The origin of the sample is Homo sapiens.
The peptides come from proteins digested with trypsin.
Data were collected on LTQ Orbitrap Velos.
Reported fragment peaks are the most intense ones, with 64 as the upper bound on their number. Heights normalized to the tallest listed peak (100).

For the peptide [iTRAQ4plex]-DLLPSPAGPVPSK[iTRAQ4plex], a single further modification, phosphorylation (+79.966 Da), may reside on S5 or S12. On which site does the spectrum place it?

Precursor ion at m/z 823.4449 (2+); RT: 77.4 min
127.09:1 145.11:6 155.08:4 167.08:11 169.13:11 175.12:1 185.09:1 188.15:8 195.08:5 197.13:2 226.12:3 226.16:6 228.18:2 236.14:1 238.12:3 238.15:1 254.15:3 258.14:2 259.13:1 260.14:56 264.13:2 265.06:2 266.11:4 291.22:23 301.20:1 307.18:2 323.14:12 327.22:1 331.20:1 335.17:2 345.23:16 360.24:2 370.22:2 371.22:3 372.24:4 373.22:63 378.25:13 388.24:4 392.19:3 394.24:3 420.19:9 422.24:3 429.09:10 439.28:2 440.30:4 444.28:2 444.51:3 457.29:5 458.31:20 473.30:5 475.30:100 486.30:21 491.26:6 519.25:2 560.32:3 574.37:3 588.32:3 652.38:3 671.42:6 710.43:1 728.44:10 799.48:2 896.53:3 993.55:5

Site: S5. Peptide: [iTRAQ4plex]-DLLPS[Phospho]PAGPVPSK[iTRAQ4plex]. A modification at S5 accounts for y2 at 378.25, y3 at 475.30 and y6 at 728.44, whereas one at S12 does not.

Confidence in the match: very strong, 99%
Peak annotations:
291.22: y1
378.25: y2
475.30: y3
574.37: y4
671.42: y5
728.44: y6
799.48: y7
896.53: y8
260.14: b1
373.22: b2
486.30: b3
360.24: y2-H2O
457.29: y3-H2O
710.43: y6-H2O
652.38: b5-H3PO4
345.23: a2
458.31: a3
127.09: int GP-CO
155.08: int GP
167.08: int PS-H2O
169.13: int PV-CO
185.09: int PS
197.13: int PV
226.12: int PAG
254.15: int GPV
265.06: int PS[Phospho]
422.24: int PAGPV
145.11: whole tag